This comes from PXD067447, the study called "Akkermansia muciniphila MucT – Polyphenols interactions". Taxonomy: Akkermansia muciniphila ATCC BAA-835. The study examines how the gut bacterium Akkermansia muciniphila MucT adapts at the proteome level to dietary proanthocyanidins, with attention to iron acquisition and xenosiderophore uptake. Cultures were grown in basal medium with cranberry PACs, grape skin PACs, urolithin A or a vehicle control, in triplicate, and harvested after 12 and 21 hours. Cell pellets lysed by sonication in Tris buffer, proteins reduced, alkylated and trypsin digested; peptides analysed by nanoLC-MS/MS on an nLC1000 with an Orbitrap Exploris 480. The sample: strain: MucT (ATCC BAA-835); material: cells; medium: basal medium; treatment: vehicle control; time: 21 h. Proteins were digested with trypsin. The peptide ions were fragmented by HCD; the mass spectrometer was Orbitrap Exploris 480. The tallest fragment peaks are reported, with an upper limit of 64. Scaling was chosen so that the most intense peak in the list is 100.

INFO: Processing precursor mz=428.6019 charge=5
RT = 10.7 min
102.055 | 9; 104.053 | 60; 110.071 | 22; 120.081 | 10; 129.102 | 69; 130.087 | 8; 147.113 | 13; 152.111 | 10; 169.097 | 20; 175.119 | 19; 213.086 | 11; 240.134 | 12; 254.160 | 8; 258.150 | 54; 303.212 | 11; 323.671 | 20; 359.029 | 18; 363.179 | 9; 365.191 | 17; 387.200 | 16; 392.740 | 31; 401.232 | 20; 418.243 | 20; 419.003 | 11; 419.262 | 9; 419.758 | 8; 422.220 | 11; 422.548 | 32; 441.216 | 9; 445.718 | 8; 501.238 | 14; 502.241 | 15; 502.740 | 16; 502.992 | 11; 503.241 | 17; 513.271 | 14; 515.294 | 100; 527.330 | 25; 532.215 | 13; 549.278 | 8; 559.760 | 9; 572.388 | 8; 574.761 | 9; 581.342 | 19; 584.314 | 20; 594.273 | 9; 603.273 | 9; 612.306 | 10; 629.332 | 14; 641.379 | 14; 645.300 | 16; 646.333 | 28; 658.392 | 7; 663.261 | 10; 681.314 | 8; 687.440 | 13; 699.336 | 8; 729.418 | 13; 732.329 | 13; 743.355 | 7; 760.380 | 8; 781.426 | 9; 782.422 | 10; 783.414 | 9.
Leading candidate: MMRDELSKEESSSNPDRK
Match probability: 0.90
Competing matches: none in contention
PTMs: none
Formula: C84H143N27O34S2
Precursor error: -0.0 ppm
Share of listed intensity explained: 40%
From protein: Tetratricopeptide TPR_2 repeat protein (Amuc_0544, B2UP12)
Neutral mass: 2137.973 Da
Annotation:
- 102.06: Imm-E
- 104.05: Imm-M
- 129.10: y1-H2O
- 130.09: y1-NH3
- 147.11: y1
- 152.11: y2(2+)
- 258.15: y4(2+)
- 303.21: y2
- 418.24: y3
- 445.72: y8(2+)
- 501.24: y9-H2O(2+)
- 515.29: y4
- 532.22: internal MRDE
- 574.76: y10(2+)
- 612.31: y5-NH3
- 629.33: y5
- 663.26: b5
- 699.34: y6-NH3
Another precursor seems to contribute: RLSAVNPDKMR, charge 3, m/z 429.57; its peaks: y1 175.12, b5 527.33, y4 549.28, y5 646.33, y6 760.38